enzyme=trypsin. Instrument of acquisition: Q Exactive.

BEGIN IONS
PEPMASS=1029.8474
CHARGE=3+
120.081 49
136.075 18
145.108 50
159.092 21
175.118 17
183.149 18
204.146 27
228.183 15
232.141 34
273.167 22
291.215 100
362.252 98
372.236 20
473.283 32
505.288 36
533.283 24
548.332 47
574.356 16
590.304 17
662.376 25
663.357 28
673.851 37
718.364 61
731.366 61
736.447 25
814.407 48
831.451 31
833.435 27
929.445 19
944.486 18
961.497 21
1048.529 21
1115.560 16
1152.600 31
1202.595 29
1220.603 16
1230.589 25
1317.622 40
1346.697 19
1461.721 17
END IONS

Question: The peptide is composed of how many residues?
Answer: It contains 26 residues.

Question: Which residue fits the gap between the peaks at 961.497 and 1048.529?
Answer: Between the peaks lies a gap of 87.032, matching serine (S), for which the residue mass is 87.032.

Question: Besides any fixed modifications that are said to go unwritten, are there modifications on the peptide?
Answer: Yes, the peptide bears an iTRAQ 4-plex tag on the N-terminus, deamidation on N12 and an iTRAQ 4-plex tag on K26.

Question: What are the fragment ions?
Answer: 120.081 (imm F) | 145.108 (cleaved tag) | 159.092 (imm W) | 204.146 (a1+) | 232.141 (b1+) | 291.215 (y1+) | 362.252 (y2+) | 505.288 (a4+) | 533.283 (b4+) | 548.332 (y3+) | 590.304 (b5+) | 662.376 (y4+) | 673.851 (b11++) | 718.364 (b6+) | 731.366 (b12++) | 831.451 (b7+) | 833.435 (y6+) | 961.497 (y8+) | 1048.529 (y9+) | 1346.697 (b11+) | 1461.721 (b12+)

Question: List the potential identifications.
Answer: (+144.10)-SGPFGQIFRPDN(+0.98)FVFGQSGAGNNWAK(+144.10)
ID confidence: 0.99

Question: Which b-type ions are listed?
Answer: b1, b4, b5, b6, b7, b11 and b12.